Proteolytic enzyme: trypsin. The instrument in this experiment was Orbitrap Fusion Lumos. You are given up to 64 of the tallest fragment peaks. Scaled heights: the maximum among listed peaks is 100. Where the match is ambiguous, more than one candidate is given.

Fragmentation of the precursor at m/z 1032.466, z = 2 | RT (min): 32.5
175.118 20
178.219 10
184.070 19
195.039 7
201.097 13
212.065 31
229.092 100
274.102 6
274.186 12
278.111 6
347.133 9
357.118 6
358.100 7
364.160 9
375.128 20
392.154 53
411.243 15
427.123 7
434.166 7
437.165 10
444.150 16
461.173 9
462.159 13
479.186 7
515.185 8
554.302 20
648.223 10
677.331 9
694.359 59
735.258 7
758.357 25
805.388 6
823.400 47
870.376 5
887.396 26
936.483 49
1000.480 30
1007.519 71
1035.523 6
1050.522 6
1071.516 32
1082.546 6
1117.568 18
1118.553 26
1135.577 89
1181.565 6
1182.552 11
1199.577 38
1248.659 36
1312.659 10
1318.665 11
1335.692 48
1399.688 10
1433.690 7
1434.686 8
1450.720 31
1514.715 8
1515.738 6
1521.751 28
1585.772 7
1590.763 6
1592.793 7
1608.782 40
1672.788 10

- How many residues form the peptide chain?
  18 residues.

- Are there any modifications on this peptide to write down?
  Yes. Present: oxidation on M14 and methylation on E15.

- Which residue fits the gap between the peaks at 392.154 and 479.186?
  Observed difference: 87.032. Matching residue: serine (S). Residue mass: 87.032.

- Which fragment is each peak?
  175.118 y1 +R
274.186 y2 +V
411.243 y3 +H
554.302 y4 +E[Methyl]
758.357 y6 +GM[Oxidation]
887.396 y7 +E
1000.480 y8 +L
1071.516 y9 +A
1199.577 y10 +Q
1312.659 y11 +I
1399.688 y12 +S
1514.715 y13 +D
1672.788 y15 +SA
229.092 b2 +NN
392.154 b3 +Y
479.186 b4 +S
694.359 y6-CH4SO
823.400 y7-CH4SO
870.376 y7-NH3
936.483 y8-CH4SO
1007.519 y9-CH4SO
1135.577 y10-CH4SO
1181.565 y10-H2O
1182.552 y10-NH3
1248.659 y11-CH4SO
1335.692 y12-CH4SO
1450.720 y13-CH4SO
1521.751 y14-CH4SO
1608.782 y15-CH4SO
212.065 b2-NH3
375.128 b3-NH3
461.173 b4-H2O
462.159 b4-NH3
648.223 b6-NH3
735.258 b7-NH3
201.097 a2
364.160 a3
274.102 internal SAD
278.111 internal NY
437.165 internal YSAD

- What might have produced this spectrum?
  {"NNYSADSIQALEGM[Oxidation]E[Methyl]HVR": "good, 90%"}

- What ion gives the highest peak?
  m/z: 229.092 | Ion: b2 | Description: the first 2 residues (NN), charge 1+

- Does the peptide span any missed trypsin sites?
  No.

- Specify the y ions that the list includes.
  y1, y2, y3, y4, y6, y7, y8, y9, y10, y11, y12, y13 and y15.

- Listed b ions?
  b2, b3 and b4.